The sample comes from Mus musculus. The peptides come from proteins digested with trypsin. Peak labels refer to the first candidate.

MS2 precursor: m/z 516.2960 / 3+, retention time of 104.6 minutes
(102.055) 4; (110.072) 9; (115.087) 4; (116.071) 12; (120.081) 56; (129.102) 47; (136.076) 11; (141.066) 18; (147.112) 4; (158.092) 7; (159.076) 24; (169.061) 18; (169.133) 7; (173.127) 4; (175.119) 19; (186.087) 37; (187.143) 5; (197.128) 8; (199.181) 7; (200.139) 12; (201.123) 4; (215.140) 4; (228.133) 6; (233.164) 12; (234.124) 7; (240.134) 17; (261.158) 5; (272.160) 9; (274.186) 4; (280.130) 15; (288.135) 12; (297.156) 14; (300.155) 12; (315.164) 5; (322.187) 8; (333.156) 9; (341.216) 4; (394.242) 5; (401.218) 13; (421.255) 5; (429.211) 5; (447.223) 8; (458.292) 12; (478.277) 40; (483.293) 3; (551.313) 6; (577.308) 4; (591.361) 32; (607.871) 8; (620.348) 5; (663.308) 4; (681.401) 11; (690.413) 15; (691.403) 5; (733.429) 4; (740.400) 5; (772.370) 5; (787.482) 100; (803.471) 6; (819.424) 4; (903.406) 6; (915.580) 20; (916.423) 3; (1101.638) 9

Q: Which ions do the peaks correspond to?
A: 120.081: immonium F, 158.092: a2, 169.061: b2-17, 169.133: int(PV-28), 175.119: y1, 186.087: b2, 197.128: int(PV), 233.164: int(FL-28), 261.158: int(FL), 272.160: int(LE[Carbamidomethyl]-28), 274.186: y2, 297.156: int(E[Carbamidomethyl]K-18), 300.155: int(LE[Carbamidomethyl]), 315.164: int(E[Carbamidomethyl]K), 333.156: b3, 394.242: y7(2+), 421.255: y3, 429.211: b4-17, 447.223: int(FLE[Carbamidomethyl]), 458.292: y8(2+), 478.277: y4, 591.361: y5, 607.871: y10(2+), 681.401: y11(2+), 787.482: y7, 915.580: y8, 1101.638: y9

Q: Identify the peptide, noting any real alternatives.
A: ANFLE[Carbamidomethyl]KPVLGFVR
Match confidence: 0.90

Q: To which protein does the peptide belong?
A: Band 3 anion transport protein (Slc4a1, P04919), residues 247 to 259.

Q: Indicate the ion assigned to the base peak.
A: That peak, m/z 787.482, is y7: the last 7 residues (PVLGFVR), charge 1+.